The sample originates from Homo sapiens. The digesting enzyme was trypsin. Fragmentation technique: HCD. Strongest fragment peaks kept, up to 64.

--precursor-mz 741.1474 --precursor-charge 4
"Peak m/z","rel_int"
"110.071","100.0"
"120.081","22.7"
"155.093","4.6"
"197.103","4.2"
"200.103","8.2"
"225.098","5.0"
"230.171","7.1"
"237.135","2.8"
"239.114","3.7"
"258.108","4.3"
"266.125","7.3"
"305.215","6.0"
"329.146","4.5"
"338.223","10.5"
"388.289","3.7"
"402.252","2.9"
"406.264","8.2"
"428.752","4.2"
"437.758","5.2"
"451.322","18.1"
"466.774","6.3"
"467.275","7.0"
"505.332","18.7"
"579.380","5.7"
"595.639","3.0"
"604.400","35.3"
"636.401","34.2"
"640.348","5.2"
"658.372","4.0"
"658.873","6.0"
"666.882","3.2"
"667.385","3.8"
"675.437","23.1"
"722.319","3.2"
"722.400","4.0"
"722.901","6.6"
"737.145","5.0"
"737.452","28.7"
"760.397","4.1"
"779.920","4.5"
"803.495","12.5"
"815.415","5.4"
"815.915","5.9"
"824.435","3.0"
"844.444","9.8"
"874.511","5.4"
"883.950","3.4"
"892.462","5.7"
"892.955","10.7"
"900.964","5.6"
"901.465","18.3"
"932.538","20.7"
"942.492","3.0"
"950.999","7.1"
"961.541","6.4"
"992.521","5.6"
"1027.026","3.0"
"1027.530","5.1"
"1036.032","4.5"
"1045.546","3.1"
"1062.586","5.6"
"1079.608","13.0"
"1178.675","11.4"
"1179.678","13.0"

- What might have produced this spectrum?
  [+304.2071]-TVVAQEFVHQNENVTSHTGQK[+304.2071] [confident, 99%]

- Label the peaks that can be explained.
  110.071 is immonium H | 120.081 is immonium F | 197.103 is internal SH-CO | 200.103 is internal AQ | 225.098 is internal SH | 237.135 is internal VH | 239.114 is internal HT | 258.108 is internal QE | 266.125 is internal HQ | 305.215 is whole tag | 329.146 is internal AQE | 406.264 is b1 | 428.752 is y5-H2O^2 | 437.758 is y5^2 | 451.322 is y1 | 505.332 is b2 | 579.380 is y2 | 604.400 is b3 | 636.401 is y3 | 658.372 is b9^2 | 658.873 is b9^2 iso1 | 675.437 is b4 | 722.400 is b10^2 | 722.901 is b10^2 iso1 | 737.452 is y4 | 803.495 is b5 | 815.415 is y12-NH3^2 | 815.915 is y12-NH3^2 iso1 | 874.511 is y5 | 883.950 is y13-NH3^2 | 892.462 is y13^2 | 900.964 is b13^2 | 932.538 is b6 | 961.541 is y6 | 1036.032 is b16-NH3^2 | 1062.586 is y7 | 1079.608 is b7 | 1178.675 is b8 | 1179.678 is b8 iso1

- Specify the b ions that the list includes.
  b1, b2, b3, b4, b5, b6, b7, b8, b9, b10 and b13.